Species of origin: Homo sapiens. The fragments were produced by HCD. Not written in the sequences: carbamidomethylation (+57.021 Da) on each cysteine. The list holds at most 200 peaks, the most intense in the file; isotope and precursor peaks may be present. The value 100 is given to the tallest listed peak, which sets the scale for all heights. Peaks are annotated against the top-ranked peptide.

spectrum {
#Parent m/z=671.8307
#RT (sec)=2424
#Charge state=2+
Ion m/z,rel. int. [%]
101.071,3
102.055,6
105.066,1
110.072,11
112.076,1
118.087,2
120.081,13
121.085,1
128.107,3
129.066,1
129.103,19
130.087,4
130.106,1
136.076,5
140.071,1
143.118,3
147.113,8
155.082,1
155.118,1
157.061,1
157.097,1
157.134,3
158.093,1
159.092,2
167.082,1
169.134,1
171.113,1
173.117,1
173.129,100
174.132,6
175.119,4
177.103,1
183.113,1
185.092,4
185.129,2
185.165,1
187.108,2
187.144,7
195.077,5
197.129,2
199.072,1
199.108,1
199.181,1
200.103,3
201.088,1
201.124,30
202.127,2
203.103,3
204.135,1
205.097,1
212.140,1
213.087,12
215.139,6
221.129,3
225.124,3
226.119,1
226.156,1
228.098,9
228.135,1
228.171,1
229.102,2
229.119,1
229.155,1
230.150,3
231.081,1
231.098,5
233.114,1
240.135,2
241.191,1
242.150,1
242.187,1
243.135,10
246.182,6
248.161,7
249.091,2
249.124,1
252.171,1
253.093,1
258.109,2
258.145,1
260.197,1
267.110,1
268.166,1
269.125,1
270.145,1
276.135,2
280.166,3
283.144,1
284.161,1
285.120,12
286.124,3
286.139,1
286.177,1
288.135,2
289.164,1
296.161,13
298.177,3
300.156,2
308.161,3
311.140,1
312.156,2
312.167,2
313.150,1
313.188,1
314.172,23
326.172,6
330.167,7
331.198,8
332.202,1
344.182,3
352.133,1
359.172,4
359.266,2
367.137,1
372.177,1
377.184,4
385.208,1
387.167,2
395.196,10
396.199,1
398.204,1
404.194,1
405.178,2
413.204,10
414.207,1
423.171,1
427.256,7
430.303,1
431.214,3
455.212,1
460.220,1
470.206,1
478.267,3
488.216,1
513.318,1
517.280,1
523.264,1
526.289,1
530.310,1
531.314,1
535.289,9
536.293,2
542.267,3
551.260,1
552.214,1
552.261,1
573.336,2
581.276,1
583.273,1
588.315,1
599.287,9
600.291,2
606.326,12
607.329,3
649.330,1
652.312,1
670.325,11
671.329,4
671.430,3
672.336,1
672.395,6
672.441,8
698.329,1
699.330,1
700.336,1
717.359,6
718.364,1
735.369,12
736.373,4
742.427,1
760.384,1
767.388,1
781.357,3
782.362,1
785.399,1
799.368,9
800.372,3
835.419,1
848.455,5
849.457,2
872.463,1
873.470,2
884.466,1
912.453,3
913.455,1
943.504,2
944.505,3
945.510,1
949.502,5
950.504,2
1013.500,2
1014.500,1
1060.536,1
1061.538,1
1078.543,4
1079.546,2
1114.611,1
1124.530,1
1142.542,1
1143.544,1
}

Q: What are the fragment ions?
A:
173.129,a2
201.124,b2
314.172,internal IEA
129.103,y1-H2O
120.081,imm(F)
296.161,internal IEA-H2O
735.369,y7-CH4SO
606.326,y6-CH4SO
213.087,internal ET-H2O
413.204,b4-H2O
243.135,internal IE
395.196,y3
799.368,y7
535.289,y5-CH4SO
599.287,y5
331.198,y3-CH4SO
147.113,y1
330.167,b3
248.161,y2
187.144,internal TI-CO
326.172,internal IET-H2O
102.055,imm(E)
215.139,internal TI
174.132,a2 13C
949.502,y9-CH4SO
848.455,y8-CH4SO
231.098,internal ET
130.087,y1-NH3
736.373,y7-CH4SO 13C
377.184,y3-H2O
1078.543,y10-CH4SO
431.214,b4
478.267,y4-CH4SO
781.357,y7-H2O
542.267,y4
225.124,internal IE-H2O
800.372,y7 13C
607.329,y6-CH4SO 13C
203.103,internal ET-CO
912.453,y8
230.150,y2-H2O
101.071,internal AG-CO
344.182,internal IET
536.293,y5-CH4SO 13C
276.135,internal AGF
312.156,b3-H2O
600.291,y5 13C
950.504,y9-CH4SO 13C
1013.500,y9
202.127,b2 13C
849.457,y8-CH4SO 13C
258.109,internal EAG
197.129,internal TI-H2O
405.178,internal EAGF
249.091,internal M(+15.99)T
1079.546,y10-CH4SO 13C
1142.542,y10
423.171,internal AGFM(+15.99)
414.207,b4-H2O 13C
352.133,internal GFM(+15.99)
526.289,b5-H2O
177.103,internal GF-CO
205.097,internal GF
782.362,y7-H2O 13C
396.199,y3 13C
913.455,y8 13C
1014.500,y9 13C
129.066,internal AG
231.081,internal M(+15.99)T-H2O
130.106,y1-H2O 13C
183.113,b2-H2O
201.088,internal EA
581.276,y5-H2O
121.085,imm(F) 13C
1124.530,y10-H2O
1143.544,y10 13C
652.312,y6-H2O
332.202,y3-CH4SO 13C

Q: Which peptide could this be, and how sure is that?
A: SIETIEAGFM(+15.99)TK (near certain, 99%)

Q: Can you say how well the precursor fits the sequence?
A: A theoretical m/z of 671.8316 puts the error at -1.3 ppm.

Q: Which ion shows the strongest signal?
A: m/z 173.129 is labelled a2, which refers to the first 2 residues (SI), charge 1+, minus CO.